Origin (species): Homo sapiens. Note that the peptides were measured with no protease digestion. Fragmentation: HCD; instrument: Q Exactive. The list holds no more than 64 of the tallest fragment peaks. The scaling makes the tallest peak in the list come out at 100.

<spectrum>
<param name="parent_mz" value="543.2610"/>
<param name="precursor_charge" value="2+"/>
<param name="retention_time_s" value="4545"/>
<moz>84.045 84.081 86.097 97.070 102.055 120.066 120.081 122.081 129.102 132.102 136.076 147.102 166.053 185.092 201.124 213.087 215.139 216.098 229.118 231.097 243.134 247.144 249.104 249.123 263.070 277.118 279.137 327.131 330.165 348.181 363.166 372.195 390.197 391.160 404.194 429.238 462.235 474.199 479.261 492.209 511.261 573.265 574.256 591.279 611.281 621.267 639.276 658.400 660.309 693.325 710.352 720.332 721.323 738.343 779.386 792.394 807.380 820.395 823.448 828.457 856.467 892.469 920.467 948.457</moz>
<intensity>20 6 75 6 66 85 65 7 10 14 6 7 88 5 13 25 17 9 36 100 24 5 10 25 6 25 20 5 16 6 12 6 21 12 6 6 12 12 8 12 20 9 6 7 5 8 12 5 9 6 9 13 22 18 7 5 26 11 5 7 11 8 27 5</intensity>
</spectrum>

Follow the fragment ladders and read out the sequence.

Precursor m/z 543.2610, charge 2+, neutral mass 1084.507 Da.

y series, read from the C-terminus, beginning at water plus a proton (19.018):
y1 120.066: +101.048 = T
y2 249.104: +129.038 = E
y3 348.181: +99.077 = V
How far from the last y ion to MH+? 737.33 = a gap, not read here

b series, N-terminal end first, starting from the mass of a proton (1.007):
b2 277.118: +276.111 = a gap consistent with E + F
b3 391.160: +114.042 = N
b4 492.209: +101.049 = T
b5 639.276: +147.067 = F
b6 738.343: +99.067 = V
The gap from the last b ion to the whole peptide (MH+, less water) is 329.16, which corresponds to a gap, not read here

From these steps alone: {276.111}NTFVVET.

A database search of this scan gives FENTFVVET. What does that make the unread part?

276.111 Da is FE, whose residues add up to 276.111.
Calculated mass 1084.508 Da; observed 1084.507 Da.

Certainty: very strong
Peaks accounted for: [(84.045, "Imm-E-H2O"), (102.055, "y1-H2O"), (120.066, "y1"), (120.081, "Imm-F"), (201.124, "VE-CO internal"), (216.098, "NT internal"), (229.118, "VE internal"), (231.097, "y2-H2O"), (247.144, "FV internal"), (249.104, "y2"), (249.123, "a2"), (277.118, "b2"), (330.165, "y3-H2O"), (348.181, "y3"), (363.166, "a3"), (391.160, "b3"), (429.238, "y4-H2O"), (462.235, "NTFV internal"), (474.199, "b4-H2O"), (492.209, "b4"), (611.281, "a5"), (621.267, "b5-H2O"), (639.276, "b5"), (710.352, "a6"), (720.332, "b6-H2O"), (721.323, "b6-NH3"), (738.343, "b6"), (820.395, "b7-NH3"), (948.457, "b8-H2O")]